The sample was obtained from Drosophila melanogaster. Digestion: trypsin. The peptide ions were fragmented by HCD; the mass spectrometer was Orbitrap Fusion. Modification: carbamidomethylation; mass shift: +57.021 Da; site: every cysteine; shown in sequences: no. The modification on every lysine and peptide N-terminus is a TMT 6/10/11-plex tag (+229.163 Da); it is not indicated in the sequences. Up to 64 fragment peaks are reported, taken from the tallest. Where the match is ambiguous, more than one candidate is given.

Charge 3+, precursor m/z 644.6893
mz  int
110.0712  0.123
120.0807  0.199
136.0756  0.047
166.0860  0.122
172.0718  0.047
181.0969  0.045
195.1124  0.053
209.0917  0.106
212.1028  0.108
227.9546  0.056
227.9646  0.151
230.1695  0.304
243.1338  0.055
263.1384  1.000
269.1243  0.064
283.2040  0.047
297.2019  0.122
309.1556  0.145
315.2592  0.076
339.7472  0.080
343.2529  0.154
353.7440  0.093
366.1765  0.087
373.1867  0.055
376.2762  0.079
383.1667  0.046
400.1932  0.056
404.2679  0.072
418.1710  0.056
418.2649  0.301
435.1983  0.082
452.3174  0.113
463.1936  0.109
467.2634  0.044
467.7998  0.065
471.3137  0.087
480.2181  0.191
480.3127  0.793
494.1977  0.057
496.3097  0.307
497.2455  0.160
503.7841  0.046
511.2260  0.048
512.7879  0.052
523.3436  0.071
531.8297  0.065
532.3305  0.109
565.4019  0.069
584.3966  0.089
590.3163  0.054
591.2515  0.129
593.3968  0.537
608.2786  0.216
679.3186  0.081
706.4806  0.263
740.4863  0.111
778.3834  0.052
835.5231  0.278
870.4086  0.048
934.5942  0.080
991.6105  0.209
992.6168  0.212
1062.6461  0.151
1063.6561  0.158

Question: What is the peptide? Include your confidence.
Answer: LHIIEVGAPPNGNQPF
Probability: 0.99
Also possible: nothing close

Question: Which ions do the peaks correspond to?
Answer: 110.0712 immonium H | 120.0807 immonium F | 166.0860 y1 | 172.0718 internal-NG | 195.1124 internal-PP | 212.1028 internal-PN | 230.1695 whole tag | 243.1338 internal-IE | 263.1384 y2 | 269.1243 internal-PNG | 297.2019 b3++ | 309.1556 internal-PPN | 315.2592 a1 | 343.2529 b1 | 353.7440 b4++ | 366.1765 internal-PPNG | 373.1867 y3-H2O | 383.1667 internal-PNGN | 418.2649 b5++ | 452.3174 a2 | 467.7998 b6++ | 480.2181 internal-PPNGN | 480.3127 b2 | 496.3097 b7++ | 511.2260 internal-PNGNQ | 531.8297 b8++ | 565.4019 a3 | 593.3968 b3 | 608.2786 internal-PPNGNQ | 706.4806 b4 | 835.5231 b5 | 870.4086 y8 | 934.5942 b6 | 991.6105 b7 | 992.6168 b7 13C | 1062.6461 b8 | 1063.6561 b8 13C